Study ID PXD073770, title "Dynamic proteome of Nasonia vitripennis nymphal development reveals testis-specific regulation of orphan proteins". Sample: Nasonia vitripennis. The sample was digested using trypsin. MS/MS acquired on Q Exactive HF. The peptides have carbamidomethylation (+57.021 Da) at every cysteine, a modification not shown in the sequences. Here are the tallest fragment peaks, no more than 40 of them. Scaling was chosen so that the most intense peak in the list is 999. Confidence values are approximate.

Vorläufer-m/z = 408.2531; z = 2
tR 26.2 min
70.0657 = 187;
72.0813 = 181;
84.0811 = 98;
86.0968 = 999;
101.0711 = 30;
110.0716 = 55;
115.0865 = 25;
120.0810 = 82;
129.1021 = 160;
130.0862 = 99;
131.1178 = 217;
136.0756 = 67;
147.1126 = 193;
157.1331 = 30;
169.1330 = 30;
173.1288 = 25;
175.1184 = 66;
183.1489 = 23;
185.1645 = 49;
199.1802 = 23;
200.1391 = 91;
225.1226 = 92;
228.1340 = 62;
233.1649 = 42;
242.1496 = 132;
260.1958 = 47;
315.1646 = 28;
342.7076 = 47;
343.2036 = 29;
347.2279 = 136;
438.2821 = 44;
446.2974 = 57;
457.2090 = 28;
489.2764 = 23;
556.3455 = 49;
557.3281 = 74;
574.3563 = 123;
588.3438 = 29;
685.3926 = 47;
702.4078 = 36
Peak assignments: 147.1126 = y1; 260.1958 = y2; 347.2279 = y3; 446.2974 = y4; 574.3563 = y5; 702.4078 = y6; 242.1496 = b2; 129.1021 = y1-H2O; 130.0862 = y1-NH3; 556.3455 = y5-H2O; 557.3281 = y5-NH3; 685.3926 = y6-NH3; 342.7076 = y6-H2O^2; 225.1226 = b2-NH3; 200.1391 = QV-CO internal; 228.1340 = QV internal; 315.1646 = QVS internal; 72.0813 = Imm-V; 84.0811 = Imm-K-NH3; 86.0968 = Imm-L/I; 101.0711 = Imm-Q
Candidate: LQQVSIK - near certain
Mods: none; Chemical formula: C36H66N10O11; Cleavages seen: 6 of 6; Source protein: Phenoloxidase-activating factor 2 (100117080, A0A7M6UVZ4); Location: 397-403; Observed mass: 814.492 Da; Order not shown by the fragments: none